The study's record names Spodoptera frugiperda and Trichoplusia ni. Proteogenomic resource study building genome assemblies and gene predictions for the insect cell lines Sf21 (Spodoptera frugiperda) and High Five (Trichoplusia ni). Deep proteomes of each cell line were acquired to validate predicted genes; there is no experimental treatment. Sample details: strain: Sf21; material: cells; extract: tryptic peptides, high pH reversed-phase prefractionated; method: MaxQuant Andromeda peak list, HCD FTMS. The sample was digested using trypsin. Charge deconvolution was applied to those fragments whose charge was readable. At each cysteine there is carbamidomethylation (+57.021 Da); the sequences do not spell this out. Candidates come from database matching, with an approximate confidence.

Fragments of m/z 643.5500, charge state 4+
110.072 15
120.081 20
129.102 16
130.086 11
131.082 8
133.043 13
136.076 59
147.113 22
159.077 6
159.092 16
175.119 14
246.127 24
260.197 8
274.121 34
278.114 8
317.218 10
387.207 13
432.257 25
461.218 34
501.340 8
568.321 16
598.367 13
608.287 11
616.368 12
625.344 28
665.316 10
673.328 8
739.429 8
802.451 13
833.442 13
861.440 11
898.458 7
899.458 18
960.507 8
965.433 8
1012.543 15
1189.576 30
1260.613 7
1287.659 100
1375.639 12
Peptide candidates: {"YNIHHPVVNDADSCM(+15.99)WDALGIK": "near certain"}
Formula: C112H167N31O35S2 | Calculated mass: 2570.1682 Da | Precursor error: +1.0 ppm | Share of listed intensity explained: 43% | Backbone bonds with an ion: 13 of 21 | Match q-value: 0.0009 | Neutral mass: 2570.171 Da
Fragment ions: 136.076 = Y immonium | 1189.576 = b10+ | 147.113 = y1+ | 159.092 = W immonium | 129.102 = y1-H2O+ | 110.072 = H immonium | 133.043 = C(cam) immonium | 833.442 = a7+ | 802.451 = y7+ | 616.368 = y6+ | 1375.639 = b12+ | 861.440 = b7+ | 130.086 = y1-NH3+ | 665.316 = b5+ | 317.218 = y3+ | 501.340 = y5+ | 960.507 = b8+ | 260.197 = y2+ | 278.114 = b2+ | 1260.613 = b11+